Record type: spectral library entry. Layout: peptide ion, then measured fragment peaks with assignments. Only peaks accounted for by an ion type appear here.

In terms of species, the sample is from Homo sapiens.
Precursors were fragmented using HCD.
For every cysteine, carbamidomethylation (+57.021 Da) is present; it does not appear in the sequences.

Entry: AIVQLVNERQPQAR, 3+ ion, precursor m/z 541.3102
moz:101.071 i:16 ann:imm(Q)
moz:102.056 i:210 ann:imm(E)
moz:157.134 i:657 ann:a2
moz:175.120 i:80 ann:y1
moz:185.129 i:351 ann:b2
moz:198.124 i:10 ann:QP-CO internal
moz:214.155 i:17 ann:QL-CO internal
moz:226.120 i:33 ann:QP internal
moz:228.135 i:151 ann:VQ internal
moz:242.151 i:18 ann:QL internal
moz:284.198 i:39 ann:b3
moz:341.219 i:45 ann:IVQ internal
moz:378.217 i:40 ann:y6 2+
moz:442.739 i:37 ann:y7 2+
moz:471.268 i:54 ann:y4
moz:491.252 i:15 ann:y8-NH3 2+
moz:499.762 i:90 ann:y8 2+
moz:549.295 i:285 ann:y9 2+
moz:599.325 i:33 ann:y5
moz:605.837 i:529 ann:y10 2+
moz:660.857 i:62 ann:y11-H2O 2+
moz:661.354 i:201 ann:y11-NH3 2+
moz:669.866 i:652 ann:y11 2+
moz:710.893 i:14 ann:y12-NH3 2+
moz:719.399 i:999 ann:y12 2+
moz:981.480 i:50 ann:y8-NH3
moz:1080.552 i:18 ann:y9-NH3
Conf.: very high, 99%

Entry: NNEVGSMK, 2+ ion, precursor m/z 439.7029
moz:129.102 i:220 ann:y1-H2O
moz:130.086 i:31 ann:y1-NH3
moz:147.113 i:134 ann:y1
moz:212.066 i:233 ann:b2-NH3
moz:229.093 i:239 ann:b2
moz:278.153 i:206 ann:y2
moz:341.108 i:100 ann:b3-NH3
moz:365.186 i:69 ann:y3
moz:404.193 i:127 ann:y4-H2O
moz:422.205 i:999 ann:y4
moz:521.273 i:762 ann:y5
moz:632.312 i:78 ann:y6-H2O
moz:650.313 i:449 ann:y6
moz:747.328 i:63 ann:y7-NH3
Conf.: very high, 99%

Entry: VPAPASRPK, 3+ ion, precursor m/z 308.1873
moz:112.088 i:47 ann:imm(R-NH3)
moz:129.103 i:441 ann:y1-H2O
moz:130.087 i:207 ann:y1-NH3
moz:147.113 i:192 ann:y1
moz:169.134 i:26 ann:a2
moz:197.129 i:37 ann:b2
moz:226.155 i:40 ann:y2-H2O
moz:240.134 i:32 ann:APA internal
moz:244.166 i:45 ann:y2
moz:275.165 i:309 ann:y8 3+
moz:315.178 i:38 ann:ASR internal
moz:319.193 i:52 ann:y6-H2O 2+
moz:319.686 i:20 ann:y6-NH3 2+
moz:328.198 i:999 ann:y6 2+
moz:363.717 i:123 ann:y7 2+
moz:412.233 i:87 ann:PASR internal
moz:470.272 i:31 ann:y4-NH3
moz:487.300 i:206 ann:y4
moz:509.285 i:19 ann:PASRP internal
moz:540.324 i:25 ann:y5-H2O
moz:541.312 i:28 ann:y5-NH3
moz:558.337 i:437 ann:y5
moz:638.364 i:36 ann:y6-NH3
moz:655.390 i:569 ann:y6
moz:726.426 i:108 ann:y7
Conf.: very high, 99%